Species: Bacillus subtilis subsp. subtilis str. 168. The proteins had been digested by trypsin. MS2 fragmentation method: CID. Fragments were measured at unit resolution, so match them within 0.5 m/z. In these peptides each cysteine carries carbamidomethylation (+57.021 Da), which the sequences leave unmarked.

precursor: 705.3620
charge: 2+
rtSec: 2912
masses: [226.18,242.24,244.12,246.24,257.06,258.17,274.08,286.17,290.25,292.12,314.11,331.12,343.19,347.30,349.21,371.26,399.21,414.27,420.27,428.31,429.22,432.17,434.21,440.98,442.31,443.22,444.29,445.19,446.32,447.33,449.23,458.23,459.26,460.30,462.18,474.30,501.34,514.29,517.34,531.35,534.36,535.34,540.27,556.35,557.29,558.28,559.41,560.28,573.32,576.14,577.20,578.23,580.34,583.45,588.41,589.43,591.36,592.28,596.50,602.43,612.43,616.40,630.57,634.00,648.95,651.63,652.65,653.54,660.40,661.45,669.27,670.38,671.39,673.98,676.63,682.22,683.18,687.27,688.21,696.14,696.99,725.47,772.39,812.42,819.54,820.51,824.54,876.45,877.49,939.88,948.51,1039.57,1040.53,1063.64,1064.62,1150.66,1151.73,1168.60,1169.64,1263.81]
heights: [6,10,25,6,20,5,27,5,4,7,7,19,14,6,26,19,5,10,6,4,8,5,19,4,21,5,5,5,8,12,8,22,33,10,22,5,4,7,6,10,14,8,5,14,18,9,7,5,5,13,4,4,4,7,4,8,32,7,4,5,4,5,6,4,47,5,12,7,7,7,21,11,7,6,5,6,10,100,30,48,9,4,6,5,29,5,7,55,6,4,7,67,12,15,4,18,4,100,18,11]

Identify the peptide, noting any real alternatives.
LKEYGLDEDTVK, probability 99%

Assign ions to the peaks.
b2 = 242.24, y2 = 246.24, a3 = 343.19, y3 = 347.30, b3 = 371.26, y4-H2O = 444.29, y4 = 462.18, b4-NH3 = 517.34, b4 = 534.36, y5 or b5 = 591.36, y11++ = 648.95, precursor-H2O++ = 696.14, y7 or b7 = 819.54, y8 = 876.45, y8 isotope = 877.49, b8 = 948.51, y9 = 1039.57, y9 isotope = 1040.53, b9 = 1063.64, b9 isotope = 1064.62, y10-H2O = 1150.66, y10-H2O isotope = 1151.73, y10 = 1168.60, y10 isotope = 1169.64, b11 = 1263.81